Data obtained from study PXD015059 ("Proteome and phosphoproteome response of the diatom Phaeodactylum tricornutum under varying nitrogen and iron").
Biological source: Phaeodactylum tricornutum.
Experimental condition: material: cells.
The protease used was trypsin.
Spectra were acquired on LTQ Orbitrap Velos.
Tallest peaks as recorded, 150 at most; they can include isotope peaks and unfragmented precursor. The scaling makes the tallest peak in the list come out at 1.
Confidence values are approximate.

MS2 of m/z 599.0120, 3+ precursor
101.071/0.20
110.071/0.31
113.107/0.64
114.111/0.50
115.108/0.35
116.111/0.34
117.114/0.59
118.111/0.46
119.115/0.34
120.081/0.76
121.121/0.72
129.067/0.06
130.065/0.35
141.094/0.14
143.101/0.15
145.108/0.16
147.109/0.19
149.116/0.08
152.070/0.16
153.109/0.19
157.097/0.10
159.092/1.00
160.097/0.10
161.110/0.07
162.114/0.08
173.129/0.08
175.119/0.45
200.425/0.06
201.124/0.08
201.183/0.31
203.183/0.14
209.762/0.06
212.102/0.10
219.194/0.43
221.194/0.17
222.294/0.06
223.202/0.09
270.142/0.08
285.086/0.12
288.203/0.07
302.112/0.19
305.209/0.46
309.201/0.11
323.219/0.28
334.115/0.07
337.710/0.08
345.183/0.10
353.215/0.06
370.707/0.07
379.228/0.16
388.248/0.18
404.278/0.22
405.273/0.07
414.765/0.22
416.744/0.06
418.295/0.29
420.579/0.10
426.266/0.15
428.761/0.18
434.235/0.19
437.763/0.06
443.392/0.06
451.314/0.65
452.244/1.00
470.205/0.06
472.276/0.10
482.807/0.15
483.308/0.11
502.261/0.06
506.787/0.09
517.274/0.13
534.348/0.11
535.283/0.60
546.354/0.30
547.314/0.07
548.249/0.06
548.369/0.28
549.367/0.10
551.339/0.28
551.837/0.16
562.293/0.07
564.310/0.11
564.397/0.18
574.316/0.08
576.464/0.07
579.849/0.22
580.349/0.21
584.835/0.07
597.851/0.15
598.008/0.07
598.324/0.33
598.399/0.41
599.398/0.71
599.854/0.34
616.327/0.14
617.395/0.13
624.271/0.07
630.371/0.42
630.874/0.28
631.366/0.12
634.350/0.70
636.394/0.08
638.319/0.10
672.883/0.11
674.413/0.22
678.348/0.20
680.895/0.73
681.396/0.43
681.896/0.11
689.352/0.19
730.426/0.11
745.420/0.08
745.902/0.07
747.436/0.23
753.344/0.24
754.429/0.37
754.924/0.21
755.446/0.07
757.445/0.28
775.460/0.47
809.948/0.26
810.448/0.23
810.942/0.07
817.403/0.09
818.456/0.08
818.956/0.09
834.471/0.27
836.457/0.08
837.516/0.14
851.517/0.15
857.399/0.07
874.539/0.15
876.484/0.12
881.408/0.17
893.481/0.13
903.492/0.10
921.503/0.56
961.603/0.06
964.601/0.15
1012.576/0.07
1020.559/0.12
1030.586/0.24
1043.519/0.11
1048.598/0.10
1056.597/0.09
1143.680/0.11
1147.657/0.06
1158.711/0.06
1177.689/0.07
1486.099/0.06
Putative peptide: (+304.21)-LQAGTVSSLVTGTTR
Assignment confidence: firm
Modified residues: an iTRAQ 8-plex tag on the N-terminus | Chemical formula: C69[13C]7H135N22[15N]O26 | Calculated mass: 1794.0154 Da | Precursor error: -0.7 ppm | Bond coverage: 12 of 14 | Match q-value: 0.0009 | Source protein: Mitochondrial carrier protein (PTTT1_LOCUS35016, A0A8J9TS51) | Species: Phaeodactylum tricornutum | Observed mass: 1794.014 Da | Residues whose order the peaks leave open: G12-T14
Assigned peaks: immonium Q 101.071, tag reporter 113.107, tag reporter 114.111, tag reporter 115.108, tag reporter 116.111, tag reporter 117.114, tag reporter 118.111, tag reporter 119.115, tag reporter 121.121, y1 175.119, b1 418.295, y4 434.235, y9-18(2+) 452.244, y5-18 517.274, y5 535.283, b2 546.354, y13-18(2+) 616.327, b3 617.395, y6 634.350, b4 674.413, y7 747.436, b5-18 757.445, b5 775.460, y8 834.471, b6 874.539, y9-18 903.492, y9 921.503, y10 1020.559, b8-18 1030.586, b8 1048.598, b9-18 1143.680